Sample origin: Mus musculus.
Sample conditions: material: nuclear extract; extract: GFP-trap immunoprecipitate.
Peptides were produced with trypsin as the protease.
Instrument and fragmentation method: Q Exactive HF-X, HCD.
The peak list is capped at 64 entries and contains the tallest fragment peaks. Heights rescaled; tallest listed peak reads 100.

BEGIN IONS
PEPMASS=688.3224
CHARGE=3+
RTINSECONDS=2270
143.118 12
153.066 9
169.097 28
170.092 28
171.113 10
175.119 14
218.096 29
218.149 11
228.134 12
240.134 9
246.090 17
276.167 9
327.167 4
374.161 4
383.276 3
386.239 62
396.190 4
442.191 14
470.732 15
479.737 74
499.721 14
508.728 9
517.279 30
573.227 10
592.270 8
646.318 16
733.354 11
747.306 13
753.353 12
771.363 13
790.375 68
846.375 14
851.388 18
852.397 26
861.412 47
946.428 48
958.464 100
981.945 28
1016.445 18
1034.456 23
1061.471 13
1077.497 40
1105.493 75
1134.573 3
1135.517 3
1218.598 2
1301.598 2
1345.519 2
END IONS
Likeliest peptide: NMSEREVSTAPAGTDMPAAK, probability 99%
Molecular formula: C83H139N25O32S2
Calculated mass: 2061.9459 Da
Matched intensity: 69%
Bonds covered: 11 of 19
Measured neutral mass: 2061.945 Da
Order not shown by the fragments: N1-M2, S3-E6, S8-T9, T14-D15, P17-A18, A19-K20
Fragment assignments: 958.464: y10, 1105.493: b10, 479.737: y10²⁺, 790.375: y8, 386.239: y4, 861.412: y9, 1077.497: a10, 517.279: y5, 218.096: a2, 169.097: internal AP, 1034.456: b9, 1016.445: b9-H2O, 246.090: b2, 470.732: y10-H2O²⁺, 846.375: b7, 442.191: internal PAGTD, 747.306: b6, 218.149: y2, 733.354: y7, 508.728: b9-H2O²⁺, 240.134: internal APA, 327.167: internal PAGT, 374.161: b6²⁺